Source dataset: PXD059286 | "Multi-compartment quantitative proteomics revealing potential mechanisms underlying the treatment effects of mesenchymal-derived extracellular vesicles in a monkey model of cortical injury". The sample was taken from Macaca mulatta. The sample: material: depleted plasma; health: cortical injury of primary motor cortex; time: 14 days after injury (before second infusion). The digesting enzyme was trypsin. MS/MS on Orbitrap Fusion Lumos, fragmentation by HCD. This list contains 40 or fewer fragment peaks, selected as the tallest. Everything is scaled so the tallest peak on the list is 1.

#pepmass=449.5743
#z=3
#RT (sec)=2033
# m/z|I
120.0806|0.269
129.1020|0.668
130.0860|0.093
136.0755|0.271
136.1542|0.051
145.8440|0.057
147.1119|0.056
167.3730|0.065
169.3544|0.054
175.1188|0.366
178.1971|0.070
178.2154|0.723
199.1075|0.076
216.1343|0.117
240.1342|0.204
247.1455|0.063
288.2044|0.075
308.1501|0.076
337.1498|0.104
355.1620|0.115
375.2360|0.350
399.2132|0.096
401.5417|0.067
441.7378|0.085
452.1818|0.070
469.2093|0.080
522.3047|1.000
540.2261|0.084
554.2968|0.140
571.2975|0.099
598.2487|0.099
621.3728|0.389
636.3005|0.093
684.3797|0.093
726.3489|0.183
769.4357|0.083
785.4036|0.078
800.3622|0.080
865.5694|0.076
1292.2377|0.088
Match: (pyro)-EKDNEKVFSLR (confidence 75%) or none of these (confidence 25%)
Annotated peaks:
m/z 120.0806: imm(F)
m/z 175.1188: y1
m/z 240.1342: b2
m/z 247.1455: int(VF)
m/z 288.2044: y2
m/z 337.1498: b3-18
m/z 355.1620: b3
m/z 375.2360: y3
m/z 452.1818: b4-17
m/z 469.2093: b4
m/z 522.3047: y4
m/z 554.2968: y9(2+)
m/z 598.2487: b5
m/z 621.3728: y5
m/z 726.3489: b6